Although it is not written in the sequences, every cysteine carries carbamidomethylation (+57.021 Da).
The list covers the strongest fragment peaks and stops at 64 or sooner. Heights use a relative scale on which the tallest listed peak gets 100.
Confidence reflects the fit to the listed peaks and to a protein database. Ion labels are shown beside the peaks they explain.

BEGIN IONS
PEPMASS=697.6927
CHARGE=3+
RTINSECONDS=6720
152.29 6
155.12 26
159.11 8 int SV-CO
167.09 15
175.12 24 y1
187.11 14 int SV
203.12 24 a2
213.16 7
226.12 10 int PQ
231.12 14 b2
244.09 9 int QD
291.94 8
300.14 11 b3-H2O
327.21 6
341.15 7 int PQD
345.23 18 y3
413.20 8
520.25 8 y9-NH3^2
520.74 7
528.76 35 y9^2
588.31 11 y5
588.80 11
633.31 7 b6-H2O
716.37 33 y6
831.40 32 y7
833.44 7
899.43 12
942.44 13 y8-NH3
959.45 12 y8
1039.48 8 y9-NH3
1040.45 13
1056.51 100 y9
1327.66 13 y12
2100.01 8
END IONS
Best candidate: VMSVSFIASLPQDQQDAVR - very high, 99%
Calculated mass: 2090.0466 Da
Precursor mass error: +4.6 ppm
Matched intensity: 76%
Cleavages seen: 9 of 18
From protein: Methyltransferase (Rmet_4140, Q1LFR9)
Precursor neutral mass: 2090.056 Da
Residues the ladder does not order: V1-M2, S3-I7, A8-L10, Q15-D16, A17-V18

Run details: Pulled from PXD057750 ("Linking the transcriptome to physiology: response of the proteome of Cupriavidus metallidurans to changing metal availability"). The specimen is from Cupriavidus metallidurans CH34. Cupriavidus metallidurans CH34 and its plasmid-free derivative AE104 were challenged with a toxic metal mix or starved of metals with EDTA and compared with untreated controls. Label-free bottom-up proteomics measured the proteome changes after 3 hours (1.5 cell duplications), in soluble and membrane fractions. Digestion enzyme: trypsin. Instrument: Orbitrap Exploris 480; fragmentation: HCD.